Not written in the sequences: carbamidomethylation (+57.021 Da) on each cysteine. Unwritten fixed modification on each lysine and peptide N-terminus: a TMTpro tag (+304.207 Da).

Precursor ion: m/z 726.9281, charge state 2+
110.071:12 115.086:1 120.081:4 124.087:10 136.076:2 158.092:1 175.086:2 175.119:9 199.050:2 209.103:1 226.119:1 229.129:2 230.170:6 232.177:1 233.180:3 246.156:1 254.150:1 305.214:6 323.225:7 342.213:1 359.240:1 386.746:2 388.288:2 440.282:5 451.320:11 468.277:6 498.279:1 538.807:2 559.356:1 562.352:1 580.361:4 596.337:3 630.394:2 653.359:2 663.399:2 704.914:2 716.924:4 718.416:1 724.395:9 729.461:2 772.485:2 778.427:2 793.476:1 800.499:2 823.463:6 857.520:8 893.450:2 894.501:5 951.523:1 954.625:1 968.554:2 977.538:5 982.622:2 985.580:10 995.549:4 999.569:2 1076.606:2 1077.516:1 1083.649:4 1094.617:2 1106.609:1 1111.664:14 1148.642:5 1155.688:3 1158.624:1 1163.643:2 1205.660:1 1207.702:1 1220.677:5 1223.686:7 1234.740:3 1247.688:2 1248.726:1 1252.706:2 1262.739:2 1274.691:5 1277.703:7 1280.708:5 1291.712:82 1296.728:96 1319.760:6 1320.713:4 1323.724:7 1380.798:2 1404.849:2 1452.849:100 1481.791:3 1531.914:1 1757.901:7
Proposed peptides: {"YQGAVATVIAR": "99%"}
Modified residues: only the fixed ones | Calculated mass: 1451.8421 Da | Explained intensity: 35% | Neutral mass: 1451.842 Da | Order taken from the database: none
Interpreted peaks:
  175.119 y1
  246.156 y2
  359.240 y3
  559.356 y5
  630.394 y6
  729.461 y7
  800.499 y8
  857.520 y9
  985.580 y10
  468.277 b1
  596.337 b2
  653.359 b3
  724.395 b4
  823.463 b5
  894.501 b6
  995.549 b7
  1094.617 b8
  1207.702 b9
  158.092 y1-NH3
  229.129 y2-NH3
  342.213 y3-NH3
  968.554 y10-NH3
  977.538 b7-H2O
  1076.606 b8-H2O
  440.282 a1
  718.416 precursor-NH3^2
  1452.849 precursor
  136.076 Imm-Y
  305.214 cleaved tag

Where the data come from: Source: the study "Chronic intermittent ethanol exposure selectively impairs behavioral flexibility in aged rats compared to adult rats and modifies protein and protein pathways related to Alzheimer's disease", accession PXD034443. Species: Rattus norvegicus. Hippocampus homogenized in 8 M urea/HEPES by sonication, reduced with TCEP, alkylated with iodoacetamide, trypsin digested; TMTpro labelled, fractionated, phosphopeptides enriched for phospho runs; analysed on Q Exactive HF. Experimental condition: material: hippocampus; time: young adult (8 weeks old at start); tmt mix: ethanol gavage and water gavage rats; fraction: 7. Digestion was done with trypsin. Run on Q Exactive HF.